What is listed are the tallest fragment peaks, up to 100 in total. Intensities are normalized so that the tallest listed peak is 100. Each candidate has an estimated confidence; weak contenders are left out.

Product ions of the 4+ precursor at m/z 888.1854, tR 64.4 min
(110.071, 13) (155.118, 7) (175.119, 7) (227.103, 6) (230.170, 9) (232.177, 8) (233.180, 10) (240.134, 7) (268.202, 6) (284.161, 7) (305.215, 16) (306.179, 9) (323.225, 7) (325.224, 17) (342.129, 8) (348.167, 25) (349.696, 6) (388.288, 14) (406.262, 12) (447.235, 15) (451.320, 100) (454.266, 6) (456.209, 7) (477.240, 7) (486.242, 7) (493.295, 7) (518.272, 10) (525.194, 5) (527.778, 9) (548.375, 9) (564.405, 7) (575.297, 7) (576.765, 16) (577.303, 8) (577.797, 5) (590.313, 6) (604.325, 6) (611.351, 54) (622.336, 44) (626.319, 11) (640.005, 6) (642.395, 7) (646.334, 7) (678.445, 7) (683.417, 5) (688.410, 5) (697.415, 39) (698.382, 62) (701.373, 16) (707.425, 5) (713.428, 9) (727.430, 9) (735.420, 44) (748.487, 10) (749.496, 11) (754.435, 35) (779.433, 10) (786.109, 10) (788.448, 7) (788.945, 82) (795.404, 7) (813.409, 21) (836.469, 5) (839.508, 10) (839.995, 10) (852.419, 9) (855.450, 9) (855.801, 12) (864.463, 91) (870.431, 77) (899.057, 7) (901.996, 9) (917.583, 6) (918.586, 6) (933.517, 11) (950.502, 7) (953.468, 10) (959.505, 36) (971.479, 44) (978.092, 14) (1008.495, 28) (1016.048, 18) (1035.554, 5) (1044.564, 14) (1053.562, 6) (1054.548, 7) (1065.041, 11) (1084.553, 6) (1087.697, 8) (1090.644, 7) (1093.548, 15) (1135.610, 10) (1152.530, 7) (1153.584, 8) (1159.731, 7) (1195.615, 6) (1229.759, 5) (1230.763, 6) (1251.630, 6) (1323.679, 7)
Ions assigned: {"451.320": "y1", "864.463": "b5", "788.945": "b9-H3PO4²⁺", "870.431": "y5", "698.382": "y3", "611.351": "y2", "622.336": "b3", "735.420": "b4", "971.479": "y6", "697.415": "b7²⁺", "959.505": "b12-H3PO4²⁺", "754.435": "b8²⁺", "1008.495": "b12²⁺", "813.409": "y4", "1016.048": "b13-H3PO4²⁺", "305.215": "intact tag", "1093.548": "b14²⁺", "1044.564": "b14-H3PO4²⁺", "406.262": "b1", "1065.041": "b13²⁺", "953.468": "y6-H2O", "306.179": "y2²⁺", "852.419": "y5-H2O", "901.996": "b11-H3PO4²⁺", "342.129": "internal PED", "1153.584": "y8-H3PO4", "795.404": "y4-H2O", "486.242": "y6²⁺", "1323.679": "y10-H3PO4", "477.240": "y6-H2O²⁺", "493.295": "b2", "1084.553": "y7", "227.103": "internal EP", "604.325": "b3-H2O", "349.696": "y3²⁺", "836.469": "a5", "707.425": "a4", "688.410": "b7-H2O²⁺"}
Putative peptide: [TMTpro]-TSEIEPK[TMTpro]NS[Phospho]PEDLGLS[Phospho]LTGDSC[Carbamidomethyl]K[TMTpro]
Reliability: 0.98
PTMs: a TMTpro tag on the N-terminus, a TMTpro tag on K7, phosphorylation on S9, phosphorylation on S16, carbamidomethylation on C22 and a TMTpro tag on K23 | Theoretical neutral mass: 3548.7180 Da | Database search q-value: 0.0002 | Source protein: TP53-binding protein 1 (TP53BP1, Q12888) | Residues: 492-514 | Taxon: Homo sapiens | Precursor neutral mass: 3548.712 Da

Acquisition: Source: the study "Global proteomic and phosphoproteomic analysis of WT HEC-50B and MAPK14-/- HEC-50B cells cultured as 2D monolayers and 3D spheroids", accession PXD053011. Sample from Homo sapiens. Recorded for this sample: strain: HEC-50B; material: cells; time: 12 days culture; extract: phosphopeptides (Fe-NTA enrichment); mixed conditions: wild type and MAPK14 knockout, 2D monolayer and 3D spheroid; fraction: 1. The sample was digested using trypsin. The instrument in this experiment was Orbitrap Exploris 480; ions were fragmented by HCD.